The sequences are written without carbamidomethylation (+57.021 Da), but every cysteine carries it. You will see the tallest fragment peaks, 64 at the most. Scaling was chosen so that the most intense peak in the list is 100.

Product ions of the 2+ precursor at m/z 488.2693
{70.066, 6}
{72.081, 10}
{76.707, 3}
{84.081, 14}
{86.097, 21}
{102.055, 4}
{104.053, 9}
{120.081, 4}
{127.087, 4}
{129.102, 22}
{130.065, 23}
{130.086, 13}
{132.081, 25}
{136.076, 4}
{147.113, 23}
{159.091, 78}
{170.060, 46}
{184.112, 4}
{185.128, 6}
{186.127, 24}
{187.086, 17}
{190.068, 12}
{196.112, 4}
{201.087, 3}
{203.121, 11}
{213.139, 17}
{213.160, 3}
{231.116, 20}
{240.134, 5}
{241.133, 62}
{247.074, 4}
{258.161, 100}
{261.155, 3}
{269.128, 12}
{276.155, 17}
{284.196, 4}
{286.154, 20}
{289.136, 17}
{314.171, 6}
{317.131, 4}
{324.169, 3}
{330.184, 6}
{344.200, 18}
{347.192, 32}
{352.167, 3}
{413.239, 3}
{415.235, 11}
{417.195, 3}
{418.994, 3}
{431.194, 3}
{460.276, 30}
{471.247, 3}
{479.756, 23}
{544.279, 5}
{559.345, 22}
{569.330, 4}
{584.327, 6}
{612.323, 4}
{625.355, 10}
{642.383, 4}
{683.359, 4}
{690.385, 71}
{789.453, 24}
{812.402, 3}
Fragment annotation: [(258.161, "a2"), (159.091, "imm. W"), (690.385, "y6"), (347.192, "y3"), (460.276, "y4"), (789.453, "y7"), (479.756, "p-NH3 2+"), (147.113, "y1"), (559.345, "y5"), (129.102, "y1-H2O"), (86.097, "imm. L/I"), (231.116, "internal-VM"), (286.154, "b2"), (344.200, "internal-MVL"), (276.155, "y2"), (84.081, "imm. K-NH3"), (130.086, "y1-NH3"), (415.235, "internal-MVLA"), (203.121, "internal-VM-CO"), (72.081, "imm. V"), (104.053, "imm. M"), (330.184, "internal-VMV"), (185.128, "internal-LA"), (314.171, "internal-LAE"), (284.196, "internal-VLA"), (102.055, "imm. E"), (413.239, "internal-VLAE"), (417.195, "b3"), (201.087, "internal-AE"), (213.160, "internal-VL")]
Candidates:
1. WVMVLAEK, 99%
PTMs: none; Elemental formula: C46H74N10O11S; Bond coverage: 7 of 7; Species: Segatella baroniae; Stretches of unproven order: none

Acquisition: The specimen is from Segatella baroniae B14. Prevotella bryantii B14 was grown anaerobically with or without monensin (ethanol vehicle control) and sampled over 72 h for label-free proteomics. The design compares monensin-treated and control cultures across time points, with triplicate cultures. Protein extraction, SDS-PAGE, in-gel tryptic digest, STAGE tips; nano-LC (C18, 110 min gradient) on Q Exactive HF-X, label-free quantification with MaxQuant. Experimental condition: strain: B14; material: cells; medium: M2-B. Enzymatic digestion was performed using trypsin. Fragmentation was carried out by HCD.